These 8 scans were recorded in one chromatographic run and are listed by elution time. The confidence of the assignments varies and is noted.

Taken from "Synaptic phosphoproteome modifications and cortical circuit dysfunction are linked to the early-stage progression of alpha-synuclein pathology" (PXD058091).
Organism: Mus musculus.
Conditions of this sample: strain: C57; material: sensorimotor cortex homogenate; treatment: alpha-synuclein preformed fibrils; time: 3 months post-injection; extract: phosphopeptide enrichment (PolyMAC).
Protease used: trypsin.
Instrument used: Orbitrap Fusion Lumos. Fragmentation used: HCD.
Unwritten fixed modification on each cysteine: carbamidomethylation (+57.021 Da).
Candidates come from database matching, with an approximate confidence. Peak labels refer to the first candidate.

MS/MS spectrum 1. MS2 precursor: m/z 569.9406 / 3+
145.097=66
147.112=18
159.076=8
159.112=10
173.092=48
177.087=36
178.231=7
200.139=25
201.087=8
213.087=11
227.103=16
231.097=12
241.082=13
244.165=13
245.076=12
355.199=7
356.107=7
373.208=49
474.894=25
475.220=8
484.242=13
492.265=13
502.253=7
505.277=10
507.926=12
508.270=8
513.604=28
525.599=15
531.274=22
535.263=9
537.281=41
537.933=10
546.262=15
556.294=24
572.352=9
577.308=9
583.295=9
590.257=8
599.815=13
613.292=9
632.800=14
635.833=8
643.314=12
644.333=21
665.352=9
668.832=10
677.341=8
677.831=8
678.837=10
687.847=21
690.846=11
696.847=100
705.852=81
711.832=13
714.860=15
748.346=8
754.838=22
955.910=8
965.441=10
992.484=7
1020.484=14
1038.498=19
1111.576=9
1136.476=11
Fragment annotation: 147.112 [y(1)], 200.139 [b(2)], 355.199 [y(3)-18], 373.208 [y(3)], 484.242 [y(4)-18], 502.253 [y(4)], 505.277 [y(8)^2], 535.263 [b(10)^2], 537.281 [p-98^3], 546.262 [y(14)^3], 583.295 [y(10)-98^2], 677.341 [y(12)-98^2], 705.852 [y(13)-98^2], 754.838 [y(13)^2]
Proposed peptide: AKGSTSS[Phospho]TRLHEPEK [uncertain, 40%] or AKGSTS[Phospho]STRLHEPEK [outside chance, 30%] or AKGS[Phospho]TSSTRLHEPEK [outside chance, 15%] or AKGST[Phospho]SSTRLHEPEK [outside chance, 5%]
The peaks do not settle the modification site.

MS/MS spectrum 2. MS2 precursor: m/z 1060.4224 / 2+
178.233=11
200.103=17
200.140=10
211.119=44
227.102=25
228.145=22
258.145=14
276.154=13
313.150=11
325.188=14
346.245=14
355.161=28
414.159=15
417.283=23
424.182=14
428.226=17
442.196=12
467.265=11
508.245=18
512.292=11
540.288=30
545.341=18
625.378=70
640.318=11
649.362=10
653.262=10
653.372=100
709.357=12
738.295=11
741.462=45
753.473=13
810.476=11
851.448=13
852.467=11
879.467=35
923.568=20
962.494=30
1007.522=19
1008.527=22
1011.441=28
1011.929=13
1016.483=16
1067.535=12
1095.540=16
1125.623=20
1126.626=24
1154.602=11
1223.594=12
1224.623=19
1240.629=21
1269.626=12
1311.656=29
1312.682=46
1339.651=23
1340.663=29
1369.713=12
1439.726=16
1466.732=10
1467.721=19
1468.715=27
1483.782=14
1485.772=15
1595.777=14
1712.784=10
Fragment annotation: 258.145 [y(2)-18], 276.154 [y(2)], 428.226 [b(4)-98], 508.245 [y(4)], 640.318 [b(6)-98], 738.295 [b(6)], 1011.441 [p-98^2]
Proposed peptide: TTRS[Phospho]PDTSAYCYETMEK [uncertain, 60%] or T[Phospho]TRSPDTSAYCYETMEK [outside chance, 20%] or TT[Phospho]RSPDTSAYCYETMEK [outside chance, 5%]
The peaks do not settle the modification site.

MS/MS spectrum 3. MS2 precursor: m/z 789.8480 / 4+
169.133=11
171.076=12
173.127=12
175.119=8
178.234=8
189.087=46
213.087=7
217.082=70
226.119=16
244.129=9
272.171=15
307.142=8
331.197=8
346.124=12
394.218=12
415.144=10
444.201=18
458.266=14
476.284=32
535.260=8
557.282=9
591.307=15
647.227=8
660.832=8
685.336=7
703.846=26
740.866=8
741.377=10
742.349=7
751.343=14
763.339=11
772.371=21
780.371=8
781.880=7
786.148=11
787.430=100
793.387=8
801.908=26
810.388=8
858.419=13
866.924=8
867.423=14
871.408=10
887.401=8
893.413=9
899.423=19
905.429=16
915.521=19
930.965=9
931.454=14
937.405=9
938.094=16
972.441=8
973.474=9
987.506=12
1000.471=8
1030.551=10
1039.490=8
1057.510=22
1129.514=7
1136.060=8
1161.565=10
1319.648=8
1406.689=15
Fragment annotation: 175.119 [y(1)], 189.087 [a(2)], 213.087 [int. PD], 217.082 [b(2)], 244.129 [int. DK], 346.124 [b(3)], 394.218 [y(7)^2], 415.144 [int. PDSD], 458.266 [y(8)^2], 476.284 [y(4)], 591.307 [y(5)], 703.846 [y(13)^2], 787.430 [y(7)], 801.908 [y(15)^2], 915.521 [y(8)], 972.441 [y(18)^2], 1030.551 [y(9)], 1319.648 [y(12)], 1406.689 [y(13)]
Proposed peptide: SEEPDSDTKHSSSS[Phospho]PVSGTMDKPVDLSTR [uncertain, 60%] or SEEPDSDTKHSS[Phospho]SSPVSGTMDKPVDLSTR [outside chance, 10%] or SEEPDSDTKHSSS[Phospho]SPVSGTMDKPVDLSTR [outside chance, 10%] or other [outside chance, 20%]
The peaks do not settle the modification site.
Probably co-isolated: QLQQQREEKEQHGLQLQGEVSQLHCK, 4+, precursor 790.40. Ions: 307.142 [y(2)], 444.201 [y(3)], 557.282 [y(4)], 772.371 [y(6)], 1057.510 [y(9)]

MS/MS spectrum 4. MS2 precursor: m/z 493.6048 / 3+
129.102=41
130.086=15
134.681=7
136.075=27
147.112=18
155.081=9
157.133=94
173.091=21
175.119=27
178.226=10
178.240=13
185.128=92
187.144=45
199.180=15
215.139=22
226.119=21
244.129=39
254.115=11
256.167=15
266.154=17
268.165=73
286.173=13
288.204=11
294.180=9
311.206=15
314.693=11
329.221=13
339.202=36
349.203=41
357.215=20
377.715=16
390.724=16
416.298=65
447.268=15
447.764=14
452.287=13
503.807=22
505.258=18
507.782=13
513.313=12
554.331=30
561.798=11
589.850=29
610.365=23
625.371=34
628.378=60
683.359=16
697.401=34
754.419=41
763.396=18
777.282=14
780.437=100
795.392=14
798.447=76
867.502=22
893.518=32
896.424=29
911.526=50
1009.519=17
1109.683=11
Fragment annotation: 129.102 [y(1)-18], 130.086 [y(1)-17], 147.112 [y(1)], 155.081 [int. AT-18], 157.133 [a(2)], 173.091 [int. AT], 185.128 [b(2)], 187.144 [int. TI-28], 215.139 [int. TI], 226.119 [int. AAT-18], 244.129 [int. AAT], 256.167 [b(3)], 314.693 [y(5)^2], 329.221 [a(4)], 339.202 [b(4)-18], 349.203 [y(6)-98^2], 357.215 [b(4)], 416.298 [y(3)], 452.287 [b(5)-18], 505.258 [y(8)^2], 513.313 [y(4)-18], 561.798 [y(9)^2], 610.365 [y(5)-18], 628.378 [y(5)], 683.359 [y(12)^2], 697.401 [y(6)-98], 795.392 [y(6)], 798.447 [y(7)-98], 896.424 [y(7)], 911.526 [y(8)-98], 1009.519 [y(8)]
Proposed peptide: IAATILTS[Phospho]PDLRK [secure, 99%]

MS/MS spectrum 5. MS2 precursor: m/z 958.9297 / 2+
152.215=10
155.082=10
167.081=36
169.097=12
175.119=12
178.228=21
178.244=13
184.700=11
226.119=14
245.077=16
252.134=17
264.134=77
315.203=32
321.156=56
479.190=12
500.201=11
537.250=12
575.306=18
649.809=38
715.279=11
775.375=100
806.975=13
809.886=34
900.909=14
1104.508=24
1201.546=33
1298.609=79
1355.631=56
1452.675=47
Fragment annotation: 155.082 [int. PG], 245.077 [int. ED], 252.134 [int. PPG], 575.306 [y(5)], 649.809 [y(12)^2], 775.375 [y(15)^2], 809.886 [y(16)-98^2], 1104.508 [y(10)], 1201.546 [y(11)], 1298.609 [y(12)], 1355.631 [y(13)], 1452.675 [y(14)]
Proposed peptide: ISS[Phospho]PPGPPGDLEDEEGLK [probable, 85%] or other [outside chance, 15%]

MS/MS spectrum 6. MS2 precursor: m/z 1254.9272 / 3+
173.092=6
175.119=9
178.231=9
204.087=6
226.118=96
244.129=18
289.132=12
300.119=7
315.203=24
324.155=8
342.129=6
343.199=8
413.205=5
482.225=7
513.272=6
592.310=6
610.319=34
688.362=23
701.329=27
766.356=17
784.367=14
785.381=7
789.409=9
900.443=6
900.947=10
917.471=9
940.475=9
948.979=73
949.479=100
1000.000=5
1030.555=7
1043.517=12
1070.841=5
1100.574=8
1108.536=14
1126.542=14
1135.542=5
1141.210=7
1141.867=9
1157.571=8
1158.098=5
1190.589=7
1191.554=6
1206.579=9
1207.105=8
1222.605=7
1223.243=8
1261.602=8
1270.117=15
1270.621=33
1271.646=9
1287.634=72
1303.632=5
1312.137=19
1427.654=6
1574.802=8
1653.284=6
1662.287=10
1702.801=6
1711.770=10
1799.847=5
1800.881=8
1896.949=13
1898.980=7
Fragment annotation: 173.092 [b(2)], 175.119 [y(1)], 226.118 [b(3)-18], 244.129 [b(3)], 289.132 [int. CK], 300.119 [int. PDS], 315.203 [a(4)], 324.155 [int. PPE], 342.129 [int. PED], 343.199 [b(4)], 413.205 [int. PDSL], 482.225 [int. PPEGT], 610.319 [int. PPEGTK], 688.362 [y(6)], 701.329 [int. PDSLCK], 789.409 [y(7)], 900.443 [y(16)^2], 900.947 [y(16)^2 M+1], 917.471 [y(8)], 940.475 [y(17)-17^2], 948.979 [y(17)^2], 949.479 [y(17)^2 M+1], 1030.555 [y(9)], 1043.517 [b(10)], 1190.589 [y(10)], 1261.602 [y(23)-17^2], 1270.117 [y(23)^2], 1270.621 [y(11)-17], 1287.634 [y(11)], 1896.949 [y(17)]
Proposed peptide: ATAVPDSLCKT[Phospho]PEDISTPPEGTKPCLQTPVTSER [favoured, 80%] or ATAVPDS[Phospho]LCKTPEDISTPPEGTKPCLQTPVTSER [outside chance, 10%]
The peaks do not settle the modification site.

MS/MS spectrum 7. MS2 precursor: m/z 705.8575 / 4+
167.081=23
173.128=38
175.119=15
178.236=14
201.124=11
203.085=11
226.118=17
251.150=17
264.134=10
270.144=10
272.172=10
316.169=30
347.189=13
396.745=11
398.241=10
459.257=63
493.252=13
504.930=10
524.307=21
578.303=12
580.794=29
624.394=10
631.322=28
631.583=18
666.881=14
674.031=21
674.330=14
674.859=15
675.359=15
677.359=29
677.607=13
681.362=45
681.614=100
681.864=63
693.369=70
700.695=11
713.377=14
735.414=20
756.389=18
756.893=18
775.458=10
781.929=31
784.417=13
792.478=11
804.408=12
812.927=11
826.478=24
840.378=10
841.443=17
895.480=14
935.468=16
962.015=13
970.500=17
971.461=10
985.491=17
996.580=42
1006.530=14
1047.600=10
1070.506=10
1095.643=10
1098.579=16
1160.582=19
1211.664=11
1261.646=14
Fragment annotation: 173.128 [a(2)], 201.124 [b(2)], 226.118 [int. PQ], 251.150 [int. IH], 270.144 [b(3)-98], 347.189 [y(7)^2], 398.241 [b(4)-98], 459.257 [y(5)], 493.252 [b(10)-98^2], 578.303 [y(6)-18], 580.794 [y(11)^2], 631.322 [y(12)^2], 674.859 [b(13)-98^2], 675.359 [y(7)-18], 681.362 [p-98^4], 681.614 [p-98^4 M+1], 681.864 [p-98^4 M+2], 693.369 [y(7)], 713.377 [b(7)-98], 756.389 [y(14)^2], 756.893 [y(14)^2 M+1], 781.929 [b(15)-98^2], 784.417 [b(8)-98], 804.408 [y(8)-17], 812.927 [y(15)^2], 935.468 [y(9)], 985.491 [b(10)-98], 1098.579 [b(11)-98], 1160.582 [y(11)], 1211.664 [b(12)-98]
Proposed peptide: SIS[Phospho]KDSLASNIIHLTPQNQPHPSAGK [uncertain, 60%] or SISKDS[Phospho]LASNIIHLTPQNQPHPSAGK [outside chance, 20%] or S[Phospho]ISKDSLASNIIHLTPQNQPHPSAGK [outside chance, 15%]
The peaks do not settle the modification site.

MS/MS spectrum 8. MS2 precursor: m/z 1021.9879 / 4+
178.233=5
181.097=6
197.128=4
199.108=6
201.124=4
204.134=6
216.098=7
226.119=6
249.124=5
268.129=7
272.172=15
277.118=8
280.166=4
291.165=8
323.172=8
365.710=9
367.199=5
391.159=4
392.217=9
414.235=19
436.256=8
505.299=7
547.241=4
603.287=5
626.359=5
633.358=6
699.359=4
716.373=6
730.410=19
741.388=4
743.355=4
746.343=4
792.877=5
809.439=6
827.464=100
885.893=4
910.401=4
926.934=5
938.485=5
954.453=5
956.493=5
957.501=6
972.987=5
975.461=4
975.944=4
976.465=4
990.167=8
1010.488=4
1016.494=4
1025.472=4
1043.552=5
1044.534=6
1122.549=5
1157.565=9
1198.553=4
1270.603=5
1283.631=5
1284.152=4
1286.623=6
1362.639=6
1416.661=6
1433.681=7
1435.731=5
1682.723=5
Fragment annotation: 181.097 [int. PT-18], 199.108 [int. PT], 201.124 [int. SL], 204.134 [y(2)], 216.098 [int. SQ], 226.119 [int. PGA], 249.124 [int. FE-28], 277.118 [int. FE], 291.165 [y(3)], 323.172 [int. PPGA], 365.710 [y(8)^2], 391.159 [int. FEN], 392.217 [y(4)], 414.235 [y(9)^2], 436.256 [int. PPGAL], 505.299 [y(5)], 547.241 [b(6)], 633.358 [y(7)], 730.410 [y(8)], 743.355 [b(15)-98^2], 792.877 [b(16)-98^2], 809.439 [y(9)-18], 827.464 [y(9)], 938.485 [y(10)-18], 956.493 [y(10)], 957.501 [y(19)-18^2], 1025.472 [b(20)-17^2], 1043.552 [y(11)], 1157.565 [y(12)], 1286.623 [y(13)], 1416.661 [y(14)-17], 1433.681 [y(14)], 1682.723 [b(16)]
Proposed peptide: GSSDSLDSLS[Phospho]PRTEAVSPTVSQLSAVFENSEPPGALTSGK [uncertain, 55%] or GSSDSLDS[Phospho]LSPRTEAVSPTVSQLSAVFENSEPPGALTSGK [outside chance, 15%] or GSSDSLDSLSPRT[Phospho]EAVSPTVSQLSAVFENSEPPGALTSGK [outside chance, 5%] or other [outside chance, 25%]
The peaks do not settle the modification site.